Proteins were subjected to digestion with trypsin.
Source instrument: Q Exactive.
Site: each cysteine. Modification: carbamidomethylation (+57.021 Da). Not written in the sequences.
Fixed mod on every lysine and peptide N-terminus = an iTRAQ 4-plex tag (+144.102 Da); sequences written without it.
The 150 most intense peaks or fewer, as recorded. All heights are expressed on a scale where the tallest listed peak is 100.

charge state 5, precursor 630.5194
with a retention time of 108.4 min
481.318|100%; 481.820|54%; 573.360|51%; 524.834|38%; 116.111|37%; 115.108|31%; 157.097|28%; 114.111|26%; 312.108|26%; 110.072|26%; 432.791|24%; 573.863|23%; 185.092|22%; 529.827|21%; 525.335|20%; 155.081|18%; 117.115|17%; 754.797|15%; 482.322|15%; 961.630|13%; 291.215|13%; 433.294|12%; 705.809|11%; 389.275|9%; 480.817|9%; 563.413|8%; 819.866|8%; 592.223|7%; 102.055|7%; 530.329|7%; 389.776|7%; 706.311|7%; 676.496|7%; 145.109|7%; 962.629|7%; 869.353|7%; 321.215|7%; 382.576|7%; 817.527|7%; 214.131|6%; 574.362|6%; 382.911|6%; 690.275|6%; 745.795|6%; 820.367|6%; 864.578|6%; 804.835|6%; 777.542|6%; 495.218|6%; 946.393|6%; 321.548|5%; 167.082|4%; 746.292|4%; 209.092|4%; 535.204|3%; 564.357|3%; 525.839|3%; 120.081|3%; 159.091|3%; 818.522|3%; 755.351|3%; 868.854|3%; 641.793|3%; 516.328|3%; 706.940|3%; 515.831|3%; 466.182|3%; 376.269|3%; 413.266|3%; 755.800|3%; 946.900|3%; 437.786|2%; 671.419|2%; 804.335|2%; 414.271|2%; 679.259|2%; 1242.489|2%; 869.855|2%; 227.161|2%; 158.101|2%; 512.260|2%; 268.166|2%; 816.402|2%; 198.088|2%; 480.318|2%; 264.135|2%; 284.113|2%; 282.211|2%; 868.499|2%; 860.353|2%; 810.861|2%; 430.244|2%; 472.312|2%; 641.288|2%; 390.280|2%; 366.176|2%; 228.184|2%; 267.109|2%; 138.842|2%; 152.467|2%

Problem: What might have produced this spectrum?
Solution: S(ph)PGSGSQSSGWHEVEPGLPSPSTLKK
Reliability: firm, 99%

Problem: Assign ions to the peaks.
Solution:
ion	m/z
y1	291.215
y2	563.413
y2(2+)	282.211
y3	676.496
y4	777.542
y4(2+)	389.275
y5	864.578
y5(2+)	432.791
y6	961.630
y6(2+)	481.318
y6(3+)	321.215
y7(2+)	524.834
y8(2+)	573.360
y8(3+)	382.576
y11(2+)	706.940
b1	312.108
b3	466.182
b11	1242.489
b12(2+)	690.275
b13(2+)	754.797
b14(2+)	804.335
b15(2+)	868.854
y6-H2O(2+)	472.312
y7-H2O(2+)	515.831
y8-H2O(2+)	564.357
b4-H2O	535.204
b5-H3PO4	512.260
b5-H2O	592.223
b6-H2O	679.259
b12-H3PO4(2+)	641.288
b13-H3PO4(2+)	705.809
b13-H2O(2+)	745.795
b14-H3PO4(2+)	755.351
b15-H3PO4(2+)	819.866
a1	284.113
int. PG	155.081
int. PS-CO	157.097
int. PS-H2O	167.082
int. PS	185.092
int. HE	267.109
int. PGL	268.166
int. HEV	366.176
int. HEVE	495.218
int. PSTLK	671.419
E immonium	102.055
H immonium	110.072
W immonium	159.091
whole tag	145.109
reporter	114.111
reporter	115.108
reporter	116.111
reporter	117.115
int. PS-CO M+1	158.101
y6(3+) M+1	321.548
y8(3+) M+1	382.911
y4(2+) M+1	389.776
y4(2+) M+2	390.280
y5(2+) M+1	433.294
y6(2+) M+1	481.820
y6(2+) M+2	482.322
y7-H2O(2+) M+1	516.328
y7(2+) M+1	525.335
y7(2+) M+2	525.839
y8(2+) M+1	573.863
y8(2+) M+2	574.362
b12-H3PO4(2+) M+1	641.793
b13-H3PO4(2+) M+1	706.311
b13-H2O(2+) M+1	746.292
b15-H3PO4(2+) M+1	820.367
y6 M+1	962.629

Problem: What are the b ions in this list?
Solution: b1, b3, b11, b12, b13, b14 and b15.